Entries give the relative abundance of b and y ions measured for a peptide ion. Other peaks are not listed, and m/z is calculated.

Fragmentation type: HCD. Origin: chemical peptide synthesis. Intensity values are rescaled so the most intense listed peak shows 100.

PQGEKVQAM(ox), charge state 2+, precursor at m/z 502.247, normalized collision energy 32
166.053:100 y1
226.119:40 b2
237.090:38 y2
283.140:8 b3
365.149:10 y3
412.183:16 b4
419.725:7 b8^2
464.217:5 y4
540.278:10 b5
592.312:8 y5
639.346:7 b6
721.355:5 y6
767.405:9 b7
778.376:42 y7
838.442:20 b8
906.435:21 y8

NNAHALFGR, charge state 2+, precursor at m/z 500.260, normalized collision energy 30
175.119:19 y1
229.093:56 b2
232.140:14 y2
300.130:30 b3
350.698:68 y6^2
379.209:23 y3
386.217:30 y7^2
413.204:5 b8^2
437.189:20 b4
443.238:25 y8^2
492.293:29 y4
508.226:14 b5
563.330:100 y5
621.310:6 b6
700.389:82 y6
768.379:3 b7
771.426:37 y7
885.469:2 y8

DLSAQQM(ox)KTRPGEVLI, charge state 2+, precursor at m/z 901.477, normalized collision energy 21
387.187:4 b4
515.246:9 b5
627.371:43 y6
708.387:13 y12^2
729.854:30 b13^2
743.906:13 y13^2
779.388:39 b14^2
783.472:13 y7
787.422:30 y14^2
835.930:100 b15^2
843.964:70 y15^2
884.520:22 y8
1019.483:13 b9
1159.650:4 y10
1175.584:26 b10
1287.709:9 y11

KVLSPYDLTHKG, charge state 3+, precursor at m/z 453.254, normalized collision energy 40
204.134:67 y2
221.624:5 y4^2
228.171:5 b2
278.166:2 y5^2
341.193:85 y3
341.255:17 b3
428.287:100 b4
442.241:49 y4
465.738:19 y8^2
509.254:4 y9^2
525.340:32 b5
555.325:22 y5
670.352:44 y6
688.403:2 b6
803.430:10 b7
833.415:21 y7
930.468:5 y8
1017.500:2 y9